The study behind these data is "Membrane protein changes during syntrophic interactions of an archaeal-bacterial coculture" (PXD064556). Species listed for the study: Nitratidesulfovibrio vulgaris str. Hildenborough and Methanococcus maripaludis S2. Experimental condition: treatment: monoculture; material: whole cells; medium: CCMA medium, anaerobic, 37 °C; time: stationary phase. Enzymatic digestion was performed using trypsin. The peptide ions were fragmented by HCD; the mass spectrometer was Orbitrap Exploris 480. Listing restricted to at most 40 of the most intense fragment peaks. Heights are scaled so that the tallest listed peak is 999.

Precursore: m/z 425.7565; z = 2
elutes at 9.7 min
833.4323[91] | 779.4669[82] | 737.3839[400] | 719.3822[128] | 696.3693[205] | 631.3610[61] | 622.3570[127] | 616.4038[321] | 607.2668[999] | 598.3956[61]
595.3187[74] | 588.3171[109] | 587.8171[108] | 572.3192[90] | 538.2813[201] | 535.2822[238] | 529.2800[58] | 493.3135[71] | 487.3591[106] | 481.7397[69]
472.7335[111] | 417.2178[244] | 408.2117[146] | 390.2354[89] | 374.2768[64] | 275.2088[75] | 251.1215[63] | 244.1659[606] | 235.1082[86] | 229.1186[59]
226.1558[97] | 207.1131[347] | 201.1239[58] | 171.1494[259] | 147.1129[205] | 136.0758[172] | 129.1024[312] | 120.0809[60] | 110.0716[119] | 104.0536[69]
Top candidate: AYEIVKK
Chance of being right: 99%
Modified residues: none | Molecular formula: C40H67N9O11 | Monoisotopic mass: 849.4960 Da | Matched intensity: 28% | Backbone bonds with an ion: 6 of 6 | Organism: Methanococcus maripaludis | Observed mass: 849.498 Da | Residues the ladder does not order: none
What each peak is: 147.11 [y1], 275.21 [y2], 374.28 [y3], 487.36 [y4], 616.40 [y5], 779.47 [y6], 390.24 [y6 2+], 235.11 [b2], 129.10 [y1-H2O], 598.40 [y5-H2O], 207.11 [a2], 136.08 [imm(Y)]